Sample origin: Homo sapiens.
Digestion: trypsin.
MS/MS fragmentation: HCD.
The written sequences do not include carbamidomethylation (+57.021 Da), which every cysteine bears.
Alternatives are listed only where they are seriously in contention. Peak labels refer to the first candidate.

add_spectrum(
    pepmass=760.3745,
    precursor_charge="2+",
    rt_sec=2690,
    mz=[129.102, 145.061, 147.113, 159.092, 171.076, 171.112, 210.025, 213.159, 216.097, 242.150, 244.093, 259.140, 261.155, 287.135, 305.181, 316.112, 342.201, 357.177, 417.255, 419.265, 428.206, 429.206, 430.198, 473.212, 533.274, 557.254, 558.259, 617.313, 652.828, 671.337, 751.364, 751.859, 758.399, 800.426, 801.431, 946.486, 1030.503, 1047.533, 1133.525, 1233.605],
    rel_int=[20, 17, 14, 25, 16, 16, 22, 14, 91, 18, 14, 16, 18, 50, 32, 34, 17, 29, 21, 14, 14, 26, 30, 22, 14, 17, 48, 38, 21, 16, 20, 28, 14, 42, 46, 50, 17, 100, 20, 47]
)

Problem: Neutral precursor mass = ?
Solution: Mass (neutral) 1518.734 Da, computed as (m/z − 1.00728) × 2.

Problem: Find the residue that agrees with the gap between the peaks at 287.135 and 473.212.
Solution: The residue matching the gap of 186.077 is tryptophan (W), residue mass 186.079.

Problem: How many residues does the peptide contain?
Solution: Length: 13 residues.

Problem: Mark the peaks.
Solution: y1 +K = 147.11, y2 +N = 261.16, y3 +R = 417.26, y7 = 946.49, y8 +T = 1047.53, y9 +W = 1233.61, y9(2+) = 617.31, y10(2+) +A = 652.83, b2 +SG = 145.06, b3 +A = 216.10, b4 +A = 287.14, b5 +W = 473.21, y1-H2O = 129.10, y8-NH3 = 1030.50, a4 = 259.14, prec-H2O(2+) = 751.36, prec-NH3(2+) = 751.86, int QL = 242.15, immonium W = 159.09

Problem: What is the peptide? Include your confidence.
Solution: SGAAWTCQQLRNK - 0.99